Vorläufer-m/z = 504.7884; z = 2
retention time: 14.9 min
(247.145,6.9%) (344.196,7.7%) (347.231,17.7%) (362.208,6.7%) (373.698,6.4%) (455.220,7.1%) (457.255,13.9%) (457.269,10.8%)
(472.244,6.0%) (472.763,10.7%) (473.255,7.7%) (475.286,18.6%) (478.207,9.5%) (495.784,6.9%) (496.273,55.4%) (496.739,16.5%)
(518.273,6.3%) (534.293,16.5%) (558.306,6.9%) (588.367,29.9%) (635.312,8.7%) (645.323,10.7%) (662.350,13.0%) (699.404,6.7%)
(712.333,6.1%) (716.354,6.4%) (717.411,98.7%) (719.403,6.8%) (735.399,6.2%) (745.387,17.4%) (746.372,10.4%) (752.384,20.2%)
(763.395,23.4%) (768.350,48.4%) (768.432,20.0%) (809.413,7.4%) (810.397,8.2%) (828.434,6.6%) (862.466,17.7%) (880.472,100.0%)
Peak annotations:
y3	347.231
y4	475.286
y5	588.367
y6	717.411
y7	880.472
b4	534.293
b5	662.350
b6	763.395
b7	862.466
y4-H2O	457.269
y6-H2O	699.404
b5-NH3	645.323
b6-H2O	745.387
b6-NH3	746.372
a6	735.399
prec-H2O++	495.784
prec-NH3++	496.273
Best match: KYELQTVK
Estimated confidence: 0.99
Modified residues: none; Theoretical neutral mass: 1007.5651 Da; Cleavages seen: 7 of 7; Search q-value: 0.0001; Measured neutral mass: 1007.562 Da

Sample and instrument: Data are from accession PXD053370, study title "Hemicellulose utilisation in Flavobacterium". The sample is from Flavobacterium sp. F52. Recorded for this sample: material: whole cells; medium: minimal A medium with glucose. Digestion: trypsin. The mass spectrometer used for acquisition was Orbitrap Fusion.